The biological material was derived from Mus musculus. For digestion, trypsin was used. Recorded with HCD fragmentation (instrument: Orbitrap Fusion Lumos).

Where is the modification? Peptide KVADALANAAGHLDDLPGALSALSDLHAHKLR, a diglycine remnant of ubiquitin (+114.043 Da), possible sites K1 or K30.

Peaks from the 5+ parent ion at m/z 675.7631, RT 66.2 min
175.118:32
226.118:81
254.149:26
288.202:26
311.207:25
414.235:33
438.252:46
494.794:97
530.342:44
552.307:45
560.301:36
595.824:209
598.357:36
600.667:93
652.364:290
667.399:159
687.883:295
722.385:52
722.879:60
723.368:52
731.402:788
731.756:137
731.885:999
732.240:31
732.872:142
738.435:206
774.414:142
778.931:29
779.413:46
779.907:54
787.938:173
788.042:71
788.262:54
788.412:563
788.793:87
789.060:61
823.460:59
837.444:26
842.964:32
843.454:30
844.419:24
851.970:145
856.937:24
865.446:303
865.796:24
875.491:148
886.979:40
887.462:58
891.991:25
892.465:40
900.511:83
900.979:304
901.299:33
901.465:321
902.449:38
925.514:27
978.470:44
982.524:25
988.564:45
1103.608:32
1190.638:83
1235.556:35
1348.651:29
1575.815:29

The residue carrying it is K30: KVADALANAAGHLDDLPGALSALSDLHAHK[GG]LR. The assignment to K30 agrees with y12 2+ at 731.402, b16 2+ at 788.412 and b18 2+ at 865.446, while the assignment to K1 does not.

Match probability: 0.99
Identified fragments:
175.118  y1
288.202  y2
530.342  y3
667.399  y4
738.435  y5
875.491  y6
438.252  y6 2+
494.794  y7 2+
1103.608  y8
552.307  y8 2+
1190.638  y9
595.824  y9 2+
652.364  y10 2+
687.883  y11 2+
731.402  y12 2+
787.938  y13 2+
823.460  y14 2+
851.970  y15 2+
600.667  y16 3+
414.235  b4
598.357  b6
925.514  b10
982.524  b11
560.301  b12 2+
1575.815  b16
788.412  b16 2+
865.446  b18 2+
722.385  y12-H2O 2+
722.879  y12-NH3 2+
778.931  y13-H2O 2+
842.964  y15-H2O 2+
843.454  y15-NH3 2+
891.991  y16-NH3 2+
837.444  b9-NH3
779.413  b16-H2O 2+
779.907  b16-NH3 2+
856.937  b18-NH3 2+
226.118  internal PGA